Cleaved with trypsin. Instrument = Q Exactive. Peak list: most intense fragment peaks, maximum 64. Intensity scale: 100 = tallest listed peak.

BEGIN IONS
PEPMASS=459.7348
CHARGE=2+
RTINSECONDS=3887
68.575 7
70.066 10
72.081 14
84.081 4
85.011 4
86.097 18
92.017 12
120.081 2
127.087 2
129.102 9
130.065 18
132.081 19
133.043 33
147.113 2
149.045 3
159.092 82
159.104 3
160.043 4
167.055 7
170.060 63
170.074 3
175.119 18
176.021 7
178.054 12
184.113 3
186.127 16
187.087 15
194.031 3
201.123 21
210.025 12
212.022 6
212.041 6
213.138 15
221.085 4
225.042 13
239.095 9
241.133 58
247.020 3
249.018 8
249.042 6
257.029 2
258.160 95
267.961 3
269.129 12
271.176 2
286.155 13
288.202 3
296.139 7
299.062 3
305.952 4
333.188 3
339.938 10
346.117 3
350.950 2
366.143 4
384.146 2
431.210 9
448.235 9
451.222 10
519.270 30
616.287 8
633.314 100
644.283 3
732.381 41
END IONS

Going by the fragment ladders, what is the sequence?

For the precursor at m/z 459.7348 in charge state 2+, the neutral mass is 917.455 Da.

Starting from water plus a proton (19.018), the y series reads from the C-terminus:
y1 175.119: +156.101 = R
y2 288.202: +113.083 = L/I
y3 448.235: +160.033 = C(+57.02)
y4 519.270: +71.035 = A
y5 633.314: +114.044 = N
y6 732.381: +99.067 = V
Remaining mass between the last y ion and MH+: 186.08 = W

The match is WVNAC(+57.02)LR (calculated mass 917.454 Da). Caveat: nothing in these steps tells L from I.

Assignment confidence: 0.99
Peaks accounted for:
mz,ion
72.08,V immonium
86.10,L/I immonium
133.04,C(cam) immonium
159.09,W immonium
175.12,y1
258.16,a2
271.18,y2-NH3
286.16,b2
288.20,y2
346.12,internal-NAC(+57.02)
431.21,y3-NH3
448.24,y3
451.22,parent-NH3++
519.27,y4
616.29,y5-NH3
633.31,y5
732.38,y6